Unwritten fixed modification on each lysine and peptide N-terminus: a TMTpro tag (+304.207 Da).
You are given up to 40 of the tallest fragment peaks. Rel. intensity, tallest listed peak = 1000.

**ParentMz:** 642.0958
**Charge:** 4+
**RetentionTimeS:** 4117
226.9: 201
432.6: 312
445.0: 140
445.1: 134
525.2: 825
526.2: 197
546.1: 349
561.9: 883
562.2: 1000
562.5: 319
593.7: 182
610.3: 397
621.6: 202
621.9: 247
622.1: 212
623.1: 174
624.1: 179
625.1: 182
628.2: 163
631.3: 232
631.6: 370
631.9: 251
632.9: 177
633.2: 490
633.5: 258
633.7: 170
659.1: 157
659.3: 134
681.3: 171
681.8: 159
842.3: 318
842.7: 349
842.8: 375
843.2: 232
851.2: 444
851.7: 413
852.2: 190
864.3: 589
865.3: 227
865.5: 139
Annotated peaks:
* 445.0 = y(4)
* 525.2 = b(2)
* 526.2 = b(2) 13C
* 546.1 = y(5)
* 593.7 = y(11)-18^2
* 610.3 = a(3)
* 659.1 = y(6)
* 681.3 = b(10)^2
* 851.2 = y(16)^2
* 864.3 = b(5)
* 865.3 = b(5) 13C
Leading candidate: GYLPEPVTVTWNSGTLTNGVR, probability 0.90
Modifications: only the fixed ones
Elemental formula: C109[13C]7H182N28[15N]2O35
Monoisotopic mass: 2564.3559 Da
Precursor mass error: -0.7 ppm
Matched intensity: 30%
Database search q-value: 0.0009
Order taken from the database: G1-Y2, L3-E5, P6-T10, W11-T15, N18-R21

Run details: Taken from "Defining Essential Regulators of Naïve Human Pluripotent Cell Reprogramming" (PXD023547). Biological source: Homo sapiens. Conditions of this sample: material: pluripotent stem cell chromatin; extract: anti-PCGF3+5 chromatin immunoprecipitation (RIME). The protease used was trypsin. Spectra were acquired by CID fragmentation; the instrument was Orbitrap Fusion Lumos. Low-resolution MS/MS; allow 0.5 m/z on fragment masses.